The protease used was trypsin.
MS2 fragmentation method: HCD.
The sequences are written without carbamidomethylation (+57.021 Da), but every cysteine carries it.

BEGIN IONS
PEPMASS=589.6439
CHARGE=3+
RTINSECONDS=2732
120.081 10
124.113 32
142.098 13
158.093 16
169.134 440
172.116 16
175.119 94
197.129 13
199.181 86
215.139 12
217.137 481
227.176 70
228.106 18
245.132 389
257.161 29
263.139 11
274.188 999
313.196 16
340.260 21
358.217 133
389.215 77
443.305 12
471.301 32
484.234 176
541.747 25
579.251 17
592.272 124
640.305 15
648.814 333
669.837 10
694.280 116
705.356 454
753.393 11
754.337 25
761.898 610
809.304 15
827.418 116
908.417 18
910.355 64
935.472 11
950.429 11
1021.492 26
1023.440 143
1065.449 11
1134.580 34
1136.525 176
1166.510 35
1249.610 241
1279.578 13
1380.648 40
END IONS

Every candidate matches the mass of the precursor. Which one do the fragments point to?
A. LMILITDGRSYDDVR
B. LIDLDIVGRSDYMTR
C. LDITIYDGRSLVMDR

Answer: A
Matched ions (b and y): 14 for A, 3 for B and 3 for C.

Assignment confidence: 0.99
Peak labels:
  158.093 y1-NH3
  175.119 y1
  197.129 int IT-H2O
  199.181 int IL-CO
  215.139 int IT
  217.137 a2
  227.176 int IL
  245.132 b2
  257.161 y2-NH3
  274.188 y2
  340.260 int ILI
  358.217 b3
  389.215 y3
  443.305 a4
  471.301 b4
  484.234 y8++
  541.747 y9++
  592.272 y10++
  640.305 y11-NH3++
  648.814 y11++
  705.356 y12++
  754.337 y6
  761.898 y13++
  827.418 y14++
  950.429 y8-NH3
  1166.510 y10-NH3